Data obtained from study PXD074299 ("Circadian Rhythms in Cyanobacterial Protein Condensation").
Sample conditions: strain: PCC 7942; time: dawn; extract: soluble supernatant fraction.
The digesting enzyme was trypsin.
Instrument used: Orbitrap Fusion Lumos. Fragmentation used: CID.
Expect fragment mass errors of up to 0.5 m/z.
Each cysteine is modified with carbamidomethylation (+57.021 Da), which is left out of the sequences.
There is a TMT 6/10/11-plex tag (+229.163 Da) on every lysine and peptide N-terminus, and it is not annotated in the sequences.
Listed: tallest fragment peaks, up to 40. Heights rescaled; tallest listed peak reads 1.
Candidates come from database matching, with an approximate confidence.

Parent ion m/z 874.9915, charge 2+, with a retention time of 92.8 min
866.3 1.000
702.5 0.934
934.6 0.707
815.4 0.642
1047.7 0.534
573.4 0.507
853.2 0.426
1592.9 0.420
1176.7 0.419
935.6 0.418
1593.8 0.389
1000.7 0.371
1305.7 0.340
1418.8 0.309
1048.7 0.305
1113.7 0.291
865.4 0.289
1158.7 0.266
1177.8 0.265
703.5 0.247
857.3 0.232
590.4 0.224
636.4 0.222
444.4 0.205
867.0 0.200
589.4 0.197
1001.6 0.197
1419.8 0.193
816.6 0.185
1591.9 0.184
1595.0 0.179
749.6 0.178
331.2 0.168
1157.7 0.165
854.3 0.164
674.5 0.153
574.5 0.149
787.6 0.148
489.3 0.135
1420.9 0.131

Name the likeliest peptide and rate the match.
{"TLEEIGQLFNVTR": 0.99}

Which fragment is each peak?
{"489.3": "y4", "636.4": "y5", "749.6": "y6", "934.6": "y8", "1047.7": "y9", "1176.7": "y10", "1305.7": "y11", "1418.8": "y12", "331.2": "b1", "444.4": "b2", "573.4": "b3", "702.5": "b4", "815.4": "b5", "1000.7": "b7", "1113.7": "b8", "1158.7": "y10-H2O", "674.5": "a4", "787.6": "a5", "866.3": "p-H2O++", "574.5": "b3 M+1", "703.5": "b4 M+1", "816.6": "b5 M+1", "935.6": "y8 M+1", "1001.6": "b7 M+1", "1048.7": "y9 M+1", "1177.8": "y10 M+1", "1419.8": "y12 M+1"}

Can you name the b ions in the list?
b1, b2, b3, b4, b5, b7 and b8.